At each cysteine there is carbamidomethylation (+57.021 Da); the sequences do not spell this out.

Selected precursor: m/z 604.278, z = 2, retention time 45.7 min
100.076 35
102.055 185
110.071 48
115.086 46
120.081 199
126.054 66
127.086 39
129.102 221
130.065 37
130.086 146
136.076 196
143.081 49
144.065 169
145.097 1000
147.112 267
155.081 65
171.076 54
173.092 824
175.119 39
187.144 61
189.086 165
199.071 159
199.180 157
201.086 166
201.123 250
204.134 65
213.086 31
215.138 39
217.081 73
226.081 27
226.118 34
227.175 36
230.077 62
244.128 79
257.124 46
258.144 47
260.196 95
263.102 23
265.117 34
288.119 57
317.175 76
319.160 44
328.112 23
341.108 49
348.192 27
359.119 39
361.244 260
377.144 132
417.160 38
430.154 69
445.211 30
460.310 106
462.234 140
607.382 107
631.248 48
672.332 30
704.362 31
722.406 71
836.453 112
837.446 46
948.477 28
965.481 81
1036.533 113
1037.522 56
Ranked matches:
1. DTESAEIWEK	fairly high
PTMs: none
Chemical formula: C52H78N12O21
Bond coverage: 4 of 9
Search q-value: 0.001
Stretches of unproven order: D1-T2, E3-A5, E6-I7, W8-E9
Fragment assignments:
147.112	y(1)
129.102	y(1)-H2O
102.055	imm E
189.086	a(2)
199.071	b(2)-H2O
130.086	y(1)-NH3
462.234	y(3)
217.081	b(2)
258.144	y(2)-H2O
704.362	y(5)
445.211	y(3)-NH3
328.112	b(3)-H2O
Probable second peptide in the scan: TAAENDFVTLK, charge 2, m/z 604.81; its peaks: b(2) 173.092, b(3) 244.128, y(2) 260.196, y(3) 361.244, y(4) 460.310, y(5) 607.382, y(6) 722.406, y(7) 836.453, y(9) 1036.533

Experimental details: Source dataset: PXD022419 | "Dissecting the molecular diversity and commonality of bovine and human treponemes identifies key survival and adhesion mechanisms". Conditions of this sample: material: cell pellet. The protease used was trypsin. Data were collected on Q Exactive.